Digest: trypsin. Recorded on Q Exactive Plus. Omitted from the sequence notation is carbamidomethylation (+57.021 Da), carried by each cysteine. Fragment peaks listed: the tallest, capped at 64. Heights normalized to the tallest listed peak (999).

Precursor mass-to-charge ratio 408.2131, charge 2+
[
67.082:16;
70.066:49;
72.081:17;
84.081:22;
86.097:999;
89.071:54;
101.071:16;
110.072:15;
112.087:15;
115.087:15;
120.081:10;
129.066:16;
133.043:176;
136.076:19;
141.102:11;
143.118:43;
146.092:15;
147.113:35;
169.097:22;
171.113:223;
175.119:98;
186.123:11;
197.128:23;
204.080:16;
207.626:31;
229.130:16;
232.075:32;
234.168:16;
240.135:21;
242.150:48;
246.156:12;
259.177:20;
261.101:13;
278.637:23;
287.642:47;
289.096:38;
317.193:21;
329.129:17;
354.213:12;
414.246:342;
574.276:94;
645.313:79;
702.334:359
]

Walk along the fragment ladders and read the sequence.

Precursor at m/z 408.2131 and 2+, hence neutral mass 814.412 Da.

y ladder, starting at 19.018 for water plus a proton, read from the C-terminus:
y1 175.119: +156.101 = R
y2 246.156: +71.037 = A
y3 317.193: +71.037 = A
y4 414.246: +97.053 = P
y5 574.276: +160.030 = C(+57.02)
y6 645.313: +71.037 = A
y7 702.334: +57.021 = G
Delta (MH+ - last y): 113.08 = L/I

Beginning at a proton (1.007), read the b ions from the N-terminus:
b2 171.113: +170.106 = a gap that could be A + V, or G + L/I
b3 242.150: +71.037 = A

Answer: the peptide is IGACPAAR, with calculated mass 814.412 Da. Telling L from I takes more than these masses.

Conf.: 0.99
Matched peaks:
imm. P 70.07
imm. L/I 86.10
GA-CO internal 101.07
imm. R-NH3 112.09
GA internal 129.07
imm. C(cam) 133.04
PA-CO internal 141.10
a2 143.12
PA internal 169.10
b2 171.11
y1 175.12
AC-CO internal 204.08
y4^2 207.63
y2-NH3 229.13
AC internal 232.08
PAA internal 240.14
b3 242.15
y2 246.16
y5^2 287.64
GAC internal 289.10
y3 317.19
ACP internal 329.13
y4 414.25
y5 574.28
y6 645.31
y7 702.33